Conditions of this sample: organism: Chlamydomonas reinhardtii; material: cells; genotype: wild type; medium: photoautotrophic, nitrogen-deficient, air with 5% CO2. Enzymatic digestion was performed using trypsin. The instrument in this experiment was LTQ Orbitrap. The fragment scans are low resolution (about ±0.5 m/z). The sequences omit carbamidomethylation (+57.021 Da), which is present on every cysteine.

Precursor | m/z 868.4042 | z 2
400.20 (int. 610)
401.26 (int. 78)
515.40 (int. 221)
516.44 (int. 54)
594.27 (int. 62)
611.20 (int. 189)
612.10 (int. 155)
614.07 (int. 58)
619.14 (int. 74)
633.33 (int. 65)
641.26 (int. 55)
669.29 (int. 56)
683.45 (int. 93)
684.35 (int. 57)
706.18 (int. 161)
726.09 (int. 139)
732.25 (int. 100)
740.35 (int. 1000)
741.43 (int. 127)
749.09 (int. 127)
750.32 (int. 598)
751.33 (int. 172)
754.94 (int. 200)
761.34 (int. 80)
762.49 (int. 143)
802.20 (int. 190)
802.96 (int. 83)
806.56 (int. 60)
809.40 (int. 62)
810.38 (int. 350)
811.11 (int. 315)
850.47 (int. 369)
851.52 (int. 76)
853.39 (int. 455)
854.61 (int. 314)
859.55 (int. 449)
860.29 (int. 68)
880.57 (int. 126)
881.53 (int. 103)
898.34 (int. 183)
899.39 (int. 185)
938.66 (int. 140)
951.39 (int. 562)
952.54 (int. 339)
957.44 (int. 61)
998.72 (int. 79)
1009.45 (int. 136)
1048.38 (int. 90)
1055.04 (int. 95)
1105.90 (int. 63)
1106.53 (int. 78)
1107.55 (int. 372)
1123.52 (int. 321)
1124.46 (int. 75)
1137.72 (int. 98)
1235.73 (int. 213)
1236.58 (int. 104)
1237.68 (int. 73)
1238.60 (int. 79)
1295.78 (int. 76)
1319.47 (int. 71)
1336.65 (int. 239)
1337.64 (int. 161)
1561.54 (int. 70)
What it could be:
#1 NLGSEGAGVLGS(+79.97)VDGPAR	0.99
Mods: phosphorylation on S12 | Formula: C68H115N22O29P | Mass error: +0.0 ppm | Backbone bonds with an ion: 8 of 17 | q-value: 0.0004 | Measured neutral mass: 1734.794 Da
Fragment annotation:
400.20  y4
401.26  y4 isotope
515.40  y5
516.44  y5 isotope
611.20  b7-H2O
669.29  b8-NH3
683.45  y7-H3PO4
706.18  y16-H3PO4^2
740.35  y8-H3PO4
741.43  y8-H3PO4 isotope
754.94  y16^2
762.49  y17-H3PO4^2
853.39  y9-H3PO4
859.55  parent-H2O^2
880.57  b10-H2O
898.34  b10
951.39  y9
1009.45  y11-H3PO4
1107.55  y11
1123.52  b13-H3PO4
1124.46  b13-H3PO4 isotope
1137.72  y13-H3PO4
1235.73  y13
1236.58  y13 isotope
1238.60  b14-H3PO4
1295.78  b15-H3PO4
1319.47  b14-NH3
1336.65  b14
1337.64  b14 isotope
1561.54  b17